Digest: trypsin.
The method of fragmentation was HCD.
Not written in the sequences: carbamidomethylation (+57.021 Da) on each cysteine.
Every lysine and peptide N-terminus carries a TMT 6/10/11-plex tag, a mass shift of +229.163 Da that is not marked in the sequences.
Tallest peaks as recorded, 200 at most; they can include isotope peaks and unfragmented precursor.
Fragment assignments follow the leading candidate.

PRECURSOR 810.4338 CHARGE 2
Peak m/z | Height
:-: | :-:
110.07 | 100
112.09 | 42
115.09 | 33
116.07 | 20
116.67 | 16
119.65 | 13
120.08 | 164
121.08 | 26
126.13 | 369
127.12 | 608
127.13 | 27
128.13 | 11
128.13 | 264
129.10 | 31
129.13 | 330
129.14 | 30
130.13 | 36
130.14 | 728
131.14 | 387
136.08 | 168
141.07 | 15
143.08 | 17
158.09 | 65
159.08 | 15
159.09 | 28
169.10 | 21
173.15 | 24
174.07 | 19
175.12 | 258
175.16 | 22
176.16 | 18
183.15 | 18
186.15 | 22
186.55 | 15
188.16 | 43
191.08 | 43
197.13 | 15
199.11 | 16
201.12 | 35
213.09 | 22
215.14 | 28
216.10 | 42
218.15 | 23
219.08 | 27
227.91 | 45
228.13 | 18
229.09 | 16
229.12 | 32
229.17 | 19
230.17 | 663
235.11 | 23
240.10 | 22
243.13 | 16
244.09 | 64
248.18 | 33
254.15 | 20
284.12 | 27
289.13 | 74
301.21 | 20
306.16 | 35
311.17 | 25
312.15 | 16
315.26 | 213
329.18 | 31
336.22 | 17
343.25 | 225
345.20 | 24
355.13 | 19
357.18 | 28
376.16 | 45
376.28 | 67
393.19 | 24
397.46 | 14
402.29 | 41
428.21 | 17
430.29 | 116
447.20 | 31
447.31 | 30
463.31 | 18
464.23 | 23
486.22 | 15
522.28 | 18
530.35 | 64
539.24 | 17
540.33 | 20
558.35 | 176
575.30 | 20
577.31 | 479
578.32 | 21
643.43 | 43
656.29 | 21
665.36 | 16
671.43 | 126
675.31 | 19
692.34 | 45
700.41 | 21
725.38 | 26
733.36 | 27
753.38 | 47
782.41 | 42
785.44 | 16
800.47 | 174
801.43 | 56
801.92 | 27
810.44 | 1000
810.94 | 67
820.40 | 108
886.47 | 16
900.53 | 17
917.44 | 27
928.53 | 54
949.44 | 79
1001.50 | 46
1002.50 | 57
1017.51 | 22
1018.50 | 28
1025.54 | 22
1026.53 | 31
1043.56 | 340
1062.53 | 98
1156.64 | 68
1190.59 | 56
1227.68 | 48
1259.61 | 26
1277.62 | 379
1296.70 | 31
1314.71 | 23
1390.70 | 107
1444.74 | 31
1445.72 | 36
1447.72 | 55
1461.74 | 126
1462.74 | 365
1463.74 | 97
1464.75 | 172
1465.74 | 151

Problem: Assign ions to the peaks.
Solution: 112.09 R-17 immonium, 126.13 reporter, 127.12 reporter, 127.13 reporter, 128.13 reporter, 128.13 reporter, 129.13 reporter, 129.14 reporter, 130.13 reporter, 130.14 reporter, 131.14 reporter, 141.07 int AS-18, 158.09 y1-17, 159.08 int AS, 175.12 y1, 191.08 int SM-28, 201.12 int DL-28, 215.14 int LE-28, 216.10 int SQ, 219.08 int SM, 229.12 int DL, 230.17 cleaved tag, 243.13 int LE, 244.09 int QD, 289.13 y2-17, 306.16 y2, 311.17 int SQL-18, 315.26 a1, 329.18 int SQL, 343.25 b1, 357.18 int QDL, 376.16 y3-17, 393.19 y3, 402.29 a2, 430.29 b2, 447.20 y4-17, 464.23 y4, 486.22 int LEQD, 530.35 a3, 540.33 b3-18, 558.35 b3, 577.31 y5, 578.32 y5+i, 643.43 a4, 671.43 b4, 675.31 y6-17, 692.34 y6, 800.47 b5, 801.43 prec-18(2+), 801.92 prec-17(2+), 810.44 prec(2+), 810.94 prec(2+)+i, 820.40 y7, 928.53 b6, 949.44 y8, 1025.54 b7-18, 1026.53 b7-17, 1043.56 b7, 1062.53 y9, 1156.64 b8, 1190.59 y10, 1227.68 b9, 1259.61 y11-18, 1277.62 y11, 1296.70 b10-18, 1314.71 b10

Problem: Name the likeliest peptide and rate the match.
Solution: ISQLEQDLASMR (confidence 99%)

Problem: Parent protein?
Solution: Sperm-associated antigen 5 (SPAG5, Q96R06), residues 596 to 607.

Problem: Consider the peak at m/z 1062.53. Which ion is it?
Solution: The ion at m/z 1062.53 is y9, corresponding to the last 9 residues (LEQDLASMR), charge 1+.

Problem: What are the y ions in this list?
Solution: y1, y2, y3, y4, y5, y6, y7, y8, y9, y10 and y11.

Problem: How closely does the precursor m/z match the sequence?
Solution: Error in ppm: -1.3 (calculated m/z 810.4348).